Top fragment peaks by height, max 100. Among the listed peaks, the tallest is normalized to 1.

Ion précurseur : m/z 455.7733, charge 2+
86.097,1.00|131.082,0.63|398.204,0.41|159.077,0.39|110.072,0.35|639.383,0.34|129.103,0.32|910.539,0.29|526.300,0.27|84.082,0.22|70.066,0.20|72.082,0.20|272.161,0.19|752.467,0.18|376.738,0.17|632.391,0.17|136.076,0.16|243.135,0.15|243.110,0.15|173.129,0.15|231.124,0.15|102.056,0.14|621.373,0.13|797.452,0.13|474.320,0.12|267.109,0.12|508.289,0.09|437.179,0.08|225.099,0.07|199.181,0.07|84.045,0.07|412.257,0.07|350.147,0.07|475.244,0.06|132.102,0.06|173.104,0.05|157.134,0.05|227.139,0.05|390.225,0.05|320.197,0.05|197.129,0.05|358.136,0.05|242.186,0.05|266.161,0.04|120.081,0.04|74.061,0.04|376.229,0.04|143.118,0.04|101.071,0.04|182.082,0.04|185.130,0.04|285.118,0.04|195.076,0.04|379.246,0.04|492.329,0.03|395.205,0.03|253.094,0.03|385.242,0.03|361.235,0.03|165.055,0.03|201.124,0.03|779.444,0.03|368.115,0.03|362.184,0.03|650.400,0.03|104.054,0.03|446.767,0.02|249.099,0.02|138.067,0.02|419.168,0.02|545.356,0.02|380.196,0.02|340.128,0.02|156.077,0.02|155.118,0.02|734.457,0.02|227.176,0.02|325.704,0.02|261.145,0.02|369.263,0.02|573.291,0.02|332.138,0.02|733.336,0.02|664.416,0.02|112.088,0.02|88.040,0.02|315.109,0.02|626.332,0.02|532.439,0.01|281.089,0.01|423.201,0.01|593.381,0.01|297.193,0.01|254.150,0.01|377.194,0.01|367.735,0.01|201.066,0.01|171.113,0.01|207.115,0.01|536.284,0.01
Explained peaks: 84.05 -> imm(E-H2O), 84.08 -> imm(K-NH3), 86.10 -> imm(L/I), 102.06 -> imm(E), 110.07 -> imm(H), 131.08 -> a(2), 132.10 -> y(1), 157.13 -> int. AL-CO, 159.08 -> b(2), 185.13 -> int. AL, 199.18 -> int. LL-CO, 227.18 -> int. LL, 242.19 -> int. LK, 243.14 -> y(2)-H2O, 249.10 -> int. HE-H2O, 254.15 -> b(3)-H2O, 261.15 -> y(2), 266.16 -> int. KH, 267.11 -> int. HE, 272.16 -> b(3), 320.20 -> y(5)++, 325.70 -> b(6)++, 367.74 -> y(6)-H2O++, 376.74 -> y(6)++, 377.19 -> int. KHE-H2O, 379.25 -> int. LKH, 380.20 -> y(3)-H2O, 385.24 -> b(4), 390.23 -> b(7)++, 395.21 -> int. KHE, 398.20 -> y(3), 412.26 -> y(7)++, 446.77 -> p-H2O++, 492.33 -> int. LLKH, 508.29 -> y(4)-H2O, 526.30 -> y(4), 621.37 -> y(5)-H2O, 632.39 -> b(6)-H2O, 639.38 -> y(5), 650.40 -> b(6), 734.46 -> y(6)-H2O, 752.47 -> y(6), 779.44 -> b(7), 910.54 -> p
Interpretation: SALLKHEL
Est. probability: 99%
PTMs: none
Matched intensity: 67%
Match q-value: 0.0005
From protein: Deoxyhypusine hydroxylase (DOHH, Q9BU89)
Location: 51-58
Order taken from the database: none

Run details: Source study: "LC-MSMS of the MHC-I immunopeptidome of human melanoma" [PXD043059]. The sample was obtained from Homo sapiens. Recorded for this sample: extract: MHC class I immunoprecipitated peptides. The peptides were analyzed without enzymatic digestion. MS instrument: orbitrap.